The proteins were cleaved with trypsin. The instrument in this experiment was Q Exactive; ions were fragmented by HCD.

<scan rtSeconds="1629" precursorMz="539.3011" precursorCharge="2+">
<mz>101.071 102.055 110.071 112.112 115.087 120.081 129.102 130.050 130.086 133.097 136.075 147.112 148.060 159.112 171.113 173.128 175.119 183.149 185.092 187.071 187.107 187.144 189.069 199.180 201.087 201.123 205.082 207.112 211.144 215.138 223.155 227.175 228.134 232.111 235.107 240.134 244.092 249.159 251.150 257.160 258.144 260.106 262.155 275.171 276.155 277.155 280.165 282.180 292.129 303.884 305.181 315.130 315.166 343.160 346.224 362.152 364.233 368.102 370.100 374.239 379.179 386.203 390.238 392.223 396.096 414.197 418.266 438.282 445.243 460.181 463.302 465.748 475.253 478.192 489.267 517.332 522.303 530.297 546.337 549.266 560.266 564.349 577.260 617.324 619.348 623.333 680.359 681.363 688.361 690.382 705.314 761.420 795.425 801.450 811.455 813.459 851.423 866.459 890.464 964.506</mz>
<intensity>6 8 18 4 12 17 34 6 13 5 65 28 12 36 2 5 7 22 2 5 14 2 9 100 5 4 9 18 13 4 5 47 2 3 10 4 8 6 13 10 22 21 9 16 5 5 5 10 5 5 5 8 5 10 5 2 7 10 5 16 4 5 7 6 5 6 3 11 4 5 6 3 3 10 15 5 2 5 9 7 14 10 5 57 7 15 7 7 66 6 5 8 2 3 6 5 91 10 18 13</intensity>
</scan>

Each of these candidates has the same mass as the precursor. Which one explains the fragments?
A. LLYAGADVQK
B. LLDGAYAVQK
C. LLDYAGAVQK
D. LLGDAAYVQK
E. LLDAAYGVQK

A
Count of matched b and y ions: 10 for A, 6 for B, 6 for C, 6 for D and 6 for E.

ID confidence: 99%
Explained peaks:
199.18: a2
851.42: y8
688.36: y7
136.08: imm Y
617.32: y6
227.18: b2
129.10: y1-H2O
147.11: y1
258.14: y2-NH3
207.11: internal-YA-CO
275.17: y2
374.24: y3
489.27: y4
130.09: y1-NH3
964.51: y9
343.16: internal-DVQ
235.11: internal-YA
257.16: y2-H2O
315.13: internal-AGAD
244.09: internal-GAD
390.24: b3
101.07: imm Q
414.20: internal-ADVQ
249.16: internal-LY-CO
277.16: internal-LY
530.30: parent-H2O^2+
292.13: internal-YAG
187.07: internal-AD
228.13: internal-VQ